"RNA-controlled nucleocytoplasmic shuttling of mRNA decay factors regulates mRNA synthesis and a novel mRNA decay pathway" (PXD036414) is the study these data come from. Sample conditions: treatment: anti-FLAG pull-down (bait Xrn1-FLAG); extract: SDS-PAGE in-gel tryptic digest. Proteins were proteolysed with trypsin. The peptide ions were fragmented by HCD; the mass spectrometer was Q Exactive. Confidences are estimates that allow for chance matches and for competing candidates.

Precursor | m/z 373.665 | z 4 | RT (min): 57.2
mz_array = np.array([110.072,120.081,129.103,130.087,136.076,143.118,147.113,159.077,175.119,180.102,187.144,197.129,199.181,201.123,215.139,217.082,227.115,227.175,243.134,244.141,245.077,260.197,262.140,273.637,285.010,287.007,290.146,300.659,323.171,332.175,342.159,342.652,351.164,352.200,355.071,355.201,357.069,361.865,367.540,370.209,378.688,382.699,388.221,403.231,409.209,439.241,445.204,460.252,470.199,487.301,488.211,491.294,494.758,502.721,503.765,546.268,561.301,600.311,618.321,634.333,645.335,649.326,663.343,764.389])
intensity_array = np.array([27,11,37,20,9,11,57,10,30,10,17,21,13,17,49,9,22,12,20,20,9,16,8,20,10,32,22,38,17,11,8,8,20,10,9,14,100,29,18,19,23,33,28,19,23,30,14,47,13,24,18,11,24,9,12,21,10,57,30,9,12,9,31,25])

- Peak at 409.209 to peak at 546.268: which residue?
  The two peaks differ by 137.059; this matches histidine (H), residue mass 137.059.

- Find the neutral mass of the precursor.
  1490.631 Da; that is (m/z − 1.00728) times 4.

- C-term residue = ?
  K (lysine).

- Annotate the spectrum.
  110.072 → immonium H
120.081 → immonium F
129.103 → y1-H2O
130.087 → y1-NH3
147.113 → y1
227.115 → b2-NH3
244.141 → b2
262.140 → y2
273.637 → y4++
323.171 → y5++
378.688 → y6-H2O++
409.209 → y3
445.204 → y7++
470.199 → b4-H2O
488.211 → b4
502.721 → y8++
546.268 → y4
645.335 → y5

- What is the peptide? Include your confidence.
  SREDDDEVHFDK
Confidence in the match: confident, 99%
Competing matches: -

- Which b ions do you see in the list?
  b2 and b4.